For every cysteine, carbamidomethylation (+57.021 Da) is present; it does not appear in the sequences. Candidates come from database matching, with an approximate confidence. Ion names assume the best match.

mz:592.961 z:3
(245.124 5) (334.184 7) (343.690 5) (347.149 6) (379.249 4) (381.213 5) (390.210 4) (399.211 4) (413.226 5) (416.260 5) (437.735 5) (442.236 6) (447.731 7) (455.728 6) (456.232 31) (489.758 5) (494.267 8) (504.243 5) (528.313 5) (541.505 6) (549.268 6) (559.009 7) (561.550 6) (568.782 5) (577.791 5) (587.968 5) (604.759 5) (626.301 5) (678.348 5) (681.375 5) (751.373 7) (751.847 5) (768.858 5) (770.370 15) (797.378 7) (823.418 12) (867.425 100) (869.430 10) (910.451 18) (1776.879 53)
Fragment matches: 494.267 -> y4; 770.370 -> y6; 867.425 -> y7; 379.249 -> b3; 823.418 -> b8; 910.451 -> b9; 455.728 -> b9++; 577.791 -> b11++; 751.373 -> b14++; 504.243 -> y9-H2O++; 678.348 -> b6-NH3; 568.782 -> b11-H2O++; 1776.879 -> parent
Candidates:
* IKHMQGGASPFEAFEK	90%
Modified residues: none; Molecular formula: C80H121N21O23S; Precursor neutral mass: 1775.861 Da

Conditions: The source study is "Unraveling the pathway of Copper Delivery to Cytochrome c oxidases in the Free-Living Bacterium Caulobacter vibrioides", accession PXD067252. The sample derives from Caulobacter vibrioides NA1000. Sample conditions: strain: NA1000; material: whole cells. Proteolytic enzyme: trypsin. These spectra were measured on timsTOF Pro.